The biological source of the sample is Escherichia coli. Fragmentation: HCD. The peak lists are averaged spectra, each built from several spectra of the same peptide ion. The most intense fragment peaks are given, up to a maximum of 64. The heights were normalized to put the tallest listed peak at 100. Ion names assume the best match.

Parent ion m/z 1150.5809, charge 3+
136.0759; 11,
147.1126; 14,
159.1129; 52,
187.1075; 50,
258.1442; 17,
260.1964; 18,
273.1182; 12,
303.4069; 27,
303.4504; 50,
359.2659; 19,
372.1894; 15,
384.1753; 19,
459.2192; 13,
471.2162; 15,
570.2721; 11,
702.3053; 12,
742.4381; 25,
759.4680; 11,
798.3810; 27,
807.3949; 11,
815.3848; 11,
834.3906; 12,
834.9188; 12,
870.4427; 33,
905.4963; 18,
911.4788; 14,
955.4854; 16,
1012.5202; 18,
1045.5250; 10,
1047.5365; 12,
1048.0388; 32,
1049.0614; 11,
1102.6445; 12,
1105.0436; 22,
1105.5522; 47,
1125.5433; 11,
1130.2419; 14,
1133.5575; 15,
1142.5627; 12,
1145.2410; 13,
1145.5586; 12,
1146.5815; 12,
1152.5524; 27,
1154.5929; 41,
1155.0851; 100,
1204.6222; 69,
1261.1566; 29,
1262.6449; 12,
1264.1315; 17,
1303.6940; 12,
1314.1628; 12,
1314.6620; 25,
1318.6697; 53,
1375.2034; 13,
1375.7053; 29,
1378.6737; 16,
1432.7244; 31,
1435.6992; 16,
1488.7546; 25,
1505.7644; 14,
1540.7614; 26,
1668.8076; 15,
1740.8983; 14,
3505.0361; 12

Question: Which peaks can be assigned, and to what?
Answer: 147.1126: y1+, 260.1964: y2+, 359.2659: y3+, 759.4680: y7+, 1303.6940: y12+, 1505.7644: y14+, 1668.8076: y15+, 834.9188: y15++, 870.4427: y16++, 955.4854: y18++, 1012.5202: y19++, 1048.0388: y20++, 1105.0436: y21++, 1154.5929: y22++, 187.1075: b2+, 258.1442: b3+, 372.1894: b4+, 459.2192: b5+, 702.3053: b7+, 815.3848: b8+, 1142.5627: b11+, 1540.7614: b15+, 1488.7546: b29++, 742.4381: y7-NH3+, 911.4788: y17-NH3++, 1145.5586: y22-H2O++, 798.3810: b8-NH3+, 1125.5433: b11-NH3+, 159.1129: a2+, 273.1182: internal ANS, 136.0759: imm Y, 1105.5522: y21++ isotope, 1155.0851: y22++ isotope

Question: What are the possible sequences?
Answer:
1) SVANSQDIDLVVNANAVAYN[+0.9840]SSDVKDITADVLK [0.99]

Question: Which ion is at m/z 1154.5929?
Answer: The peak at m/z 1154.5929 is the ion y22++, which here means the last 22 residues (VNANAVAYNSSDVKDITADVLK), charge 2+.

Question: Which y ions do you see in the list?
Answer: y1, y2, y3, y7, y12, y14, y15, y16, y18, y19, y20, y21 and y22.

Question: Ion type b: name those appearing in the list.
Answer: b2, b3, b4, b5, b7, b8, b11, b15 and b29.